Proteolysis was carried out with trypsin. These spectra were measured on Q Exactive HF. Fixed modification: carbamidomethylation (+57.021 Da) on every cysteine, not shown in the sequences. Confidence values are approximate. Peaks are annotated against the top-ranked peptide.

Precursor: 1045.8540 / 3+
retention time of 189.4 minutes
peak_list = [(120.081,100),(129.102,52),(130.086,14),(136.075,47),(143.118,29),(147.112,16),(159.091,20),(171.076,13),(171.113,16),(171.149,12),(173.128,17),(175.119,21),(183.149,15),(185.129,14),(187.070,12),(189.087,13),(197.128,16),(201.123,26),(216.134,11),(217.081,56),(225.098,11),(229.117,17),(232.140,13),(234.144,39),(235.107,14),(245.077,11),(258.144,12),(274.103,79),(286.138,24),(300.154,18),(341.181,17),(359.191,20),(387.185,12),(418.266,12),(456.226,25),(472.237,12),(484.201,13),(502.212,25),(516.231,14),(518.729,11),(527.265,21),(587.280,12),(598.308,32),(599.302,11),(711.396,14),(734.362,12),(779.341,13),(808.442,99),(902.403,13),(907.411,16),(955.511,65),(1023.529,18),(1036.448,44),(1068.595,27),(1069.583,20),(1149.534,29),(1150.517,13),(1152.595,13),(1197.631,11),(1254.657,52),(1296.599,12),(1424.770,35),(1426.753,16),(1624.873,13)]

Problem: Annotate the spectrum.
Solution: 175.12 y1 +R; 232.14 y2 +G; 456.23 y4 +SH; 527.27 y5 +A; 598.31 y6 +A; 711.40 y7 +I; 808.44 y8 +P; 955.51 y9 +F; 1068.60 y10 +I; 1197.63 y11 +E; 1254.66 y12 +G; 1424.77 y14 +GL; 1624.87 y16 +SL; 217.08 b2 +TD; 274.10 b3 +G; 387.19 b4 +I; 502.21 b5 +D; 902.40 b9; 484.20 b5-18; 189.09 a2; 359.19 a4; 143.12 int(GI-28); 171.11 int(GI); 173.13 int(SL-28); 185.13 int(AL); 187.07 int(AD); 201.12 int(SL); 225.10 int(SH); 229.12 int(ID); 258.14 int(SLG); 286.14 int(DGI); 300.15 int(LAD); 120.08 imm. F; 136.08 imm. Y

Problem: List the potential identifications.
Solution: TDGIDIDTALADFYSLGLGEIFPIAASHGR
Confidence: probable
Other candidates: none close

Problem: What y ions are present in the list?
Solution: y1, y2, y4, y5, y6, y7, y8, y9, y10, y11, y12, y14 and y16.

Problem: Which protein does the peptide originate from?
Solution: GTPase Der (der, B4EZS9, Proteus mirabilis), residues 120 to 149.

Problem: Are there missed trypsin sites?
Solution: It has none.